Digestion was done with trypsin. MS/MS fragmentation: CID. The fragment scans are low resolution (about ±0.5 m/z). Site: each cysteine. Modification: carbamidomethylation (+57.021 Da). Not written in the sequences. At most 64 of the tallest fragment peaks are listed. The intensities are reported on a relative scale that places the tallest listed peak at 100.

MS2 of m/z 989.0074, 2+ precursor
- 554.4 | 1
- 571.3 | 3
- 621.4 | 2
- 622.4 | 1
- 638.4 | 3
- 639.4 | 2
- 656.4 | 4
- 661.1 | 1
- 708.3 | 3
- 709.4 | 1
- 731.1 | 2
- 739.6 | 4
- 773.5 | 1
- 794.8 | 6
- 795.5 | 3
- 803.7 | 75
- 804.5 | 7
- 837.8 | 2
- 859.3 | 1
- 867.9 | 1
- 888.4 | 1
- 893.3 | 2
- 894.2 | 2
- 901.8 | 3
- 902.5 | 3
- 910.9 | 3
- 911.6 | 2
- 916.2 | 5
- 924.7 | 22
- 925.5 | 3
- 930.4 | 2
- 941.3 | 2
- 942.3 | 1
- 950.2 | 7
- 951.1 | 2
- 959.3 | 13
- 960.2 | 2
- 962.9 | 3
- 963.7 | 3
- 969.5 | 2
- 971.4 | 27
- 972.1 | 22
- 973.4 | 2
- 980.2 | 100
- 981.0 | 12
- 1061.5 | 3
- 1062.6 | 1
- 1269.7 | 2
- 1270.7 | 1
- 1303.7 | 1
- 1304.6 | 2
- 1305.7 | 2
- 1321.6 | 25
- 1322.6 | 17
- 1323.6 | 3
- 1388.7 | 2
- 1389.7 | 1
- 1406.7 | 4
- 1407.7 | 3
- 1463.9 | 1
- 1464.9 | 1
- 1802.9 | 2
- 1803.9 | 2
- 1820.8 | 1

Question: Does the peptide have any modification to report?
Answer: Modifications to report: none.

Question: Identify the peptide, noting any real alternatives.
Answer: ELEKRPYAPGQHGPNQR
Reliability: 99%

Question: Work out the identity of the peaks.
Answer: 980.2 is precursor-H2O++, 803.7 is y14++, 1321.6 is y12, 924.7 is y16++, 1322.6 is y12 iso1, 656.4 is b5, 739.6 is y13++, 1406.7 is b12, 638.4 is b5-H2O, 571.3 is y5, 1061.5 is y10, 708.3 is y6, 1407.7 is b12 iso1, 973.4 is y9-NH3, 1304.6 is y12-NH3, 1802.9 is b16, 1269.7 is b11, 1388.7 is b12-H2O, 1803.9 is b16 iso1, 969.5 is b8-H2O, 1305.7 is y12-NH3 iso1, 1270.7 is b11 iso1, 1062.6 is y10 iso1, 709.4 is y6 iso1

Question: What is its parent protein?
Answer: Small ribosomal subunit protein uS4 (rpsD, A6QHQ3), residues 25 to 41.

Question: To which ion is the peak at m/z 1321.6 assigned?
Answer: What appears at m/z 1321.6 is y12, namely the last 12 residues (PYAPGQHGPNQR), charge 1+.

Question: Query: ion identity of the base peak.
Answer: That's precursor-H2O++ at m/z 980.2, in other words the whole peptide after loss of water.

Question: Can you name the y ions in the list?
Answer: y5, y6, y10, y12, y13, y14 and y16.